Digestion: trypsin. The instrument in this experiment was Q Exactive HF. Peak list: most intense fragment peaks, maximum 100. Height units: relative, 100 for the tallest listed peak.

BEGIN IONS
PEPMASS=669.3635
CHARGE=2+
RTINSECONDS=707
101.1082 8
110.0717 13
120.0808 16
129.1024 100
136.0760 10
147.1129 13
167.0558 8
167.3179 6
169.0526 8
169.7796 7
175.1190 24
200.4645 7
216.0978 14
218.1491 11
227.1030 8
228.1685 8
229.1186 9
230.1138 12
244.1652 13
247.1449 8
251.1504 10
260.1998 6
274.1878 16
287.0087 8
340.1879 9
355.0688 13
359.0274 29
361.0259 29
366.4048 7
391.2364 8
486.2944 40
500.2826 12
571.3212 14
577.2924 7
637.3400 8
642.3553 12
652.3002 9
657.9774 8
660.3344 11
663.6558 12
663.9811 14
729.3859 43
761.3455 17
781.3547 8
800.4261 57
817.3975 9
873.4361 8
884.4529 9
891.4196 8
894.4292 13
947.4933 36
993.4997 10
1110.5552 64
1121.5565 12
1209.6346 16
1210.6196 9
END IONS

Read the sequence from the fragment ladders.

The precursor ion (m/z 669.3635, charge 2+) has a neutral mass of 1336.712 Da.

Start at 19.018 (water plus a proton) and follow the y series from the C-terminus:
y1 175.1190: +156.1012 = R
y2 274.1878: +99.0688 = V
y4 500.2826: +226.0948 = a mass that would fit E + P
y5 571.3212: +71.0386 = A
y6 642.3553: +71.0341 = A
y7 729.3859: +87.0306 = S
y8 800.4261: +71.0402 = A
y9 947.4933: +147.0672 = F
y10 1110.5552: +163.0619 = Y
y11 1209.6346: +99.0794 = V
The last y ion falls 128.09 short of MH+, which corresponds to K

With a proton (1.007) as the starting point, the b ladder from the N-terminus reads:
b2 228.1685: +227.1612 = a mass that would fit K + V
b3 391.2364: +163.0679 = Y

From these steps alone: KVYFASAA<226.0948>VR.

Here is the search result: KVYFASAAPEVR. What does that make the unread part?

PE weighs 226.095, for the gap of 226.0948.
Total: 1336.714 Da calculated, 1336.712 Da from the precursor.

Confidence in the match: very strong, 99%
Fragment assignments:
101.1082 → a1
120.0808 → imm(F)
136.0760 → imm(Y)
175.1190 → y1
228.1685 → b2
230.1138 → int(ASA)
274.1878 → y2
391.2364 → b3
500.2826 → y4
571.3212 → y5
642.3553 → y6
729.3859 → y7
800.4261 → y8
947.4933 → y9
1110.5552 → y10
1209.6346 → y11